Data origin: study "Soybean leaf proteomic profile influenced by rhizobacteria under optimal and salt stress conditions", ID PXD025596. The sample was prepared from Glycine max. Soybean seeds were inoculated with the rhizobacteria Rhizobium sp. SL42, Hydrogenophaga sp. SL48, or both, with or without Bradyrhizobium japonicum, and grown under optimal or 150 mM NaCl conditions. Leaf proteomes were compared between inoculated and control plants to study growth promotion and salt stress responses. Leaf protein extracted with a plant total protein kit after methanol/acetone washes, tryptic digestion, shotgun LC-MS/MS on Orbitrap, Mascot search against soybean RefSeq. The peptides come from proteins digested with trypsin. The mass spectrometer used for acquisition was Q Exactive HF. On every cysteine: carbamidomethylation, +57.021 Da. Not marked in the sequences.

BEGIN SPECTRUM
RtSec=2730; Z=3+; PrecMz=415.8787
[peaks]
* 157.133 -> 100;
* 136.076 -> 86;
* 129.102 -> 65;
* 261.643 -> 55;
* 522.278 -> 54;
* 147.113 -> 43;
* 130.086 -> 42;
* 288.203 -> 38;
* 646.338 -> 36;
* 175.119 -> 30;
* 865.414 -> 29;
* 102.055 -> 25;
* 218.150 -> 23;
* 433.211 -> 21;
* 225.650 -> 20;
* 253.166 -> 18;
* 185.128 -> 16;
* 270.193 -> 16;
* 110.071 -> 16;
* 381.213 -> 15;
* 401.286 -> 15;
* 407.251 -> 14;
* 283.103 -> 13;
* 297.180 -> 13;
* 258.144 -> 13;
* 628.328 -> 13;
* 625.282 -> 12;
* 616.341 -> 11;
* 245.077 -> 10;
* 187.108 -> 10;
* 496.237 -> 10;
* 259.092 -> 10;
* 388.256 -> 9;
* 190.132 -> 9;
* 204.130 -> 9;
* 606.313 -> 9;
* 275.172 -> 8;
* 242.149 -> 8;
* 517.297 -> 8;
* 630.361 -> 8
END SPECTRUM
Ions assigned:
imm. E: 102.055
imm. H: 110.071
y1-H2O: 129.102
y1-NH3: 130.086
imm. Y: 136.076
y1: 147.113
b3++: 204.130
y2: 218.150
int ED: 245.077
b2-NH3: 253.166
b4++: 261.643
b2: 270.193
y3: 381.213
b3: 407.251
b7++: 433.211
y4: 496.237
b4: 522.278
y5: 625.282
b7: 865.414
Peptide: LRHDVEDYAK
ID confidence: 0.99
Competing matches: n/a
Molecular formula: C54H84N16O18 | Precursor error: -0.5 ppm | Source protein: Serine hydroxymethyltransferase (LOC100499635, C6ZJZ0) | Protein positions: 493-502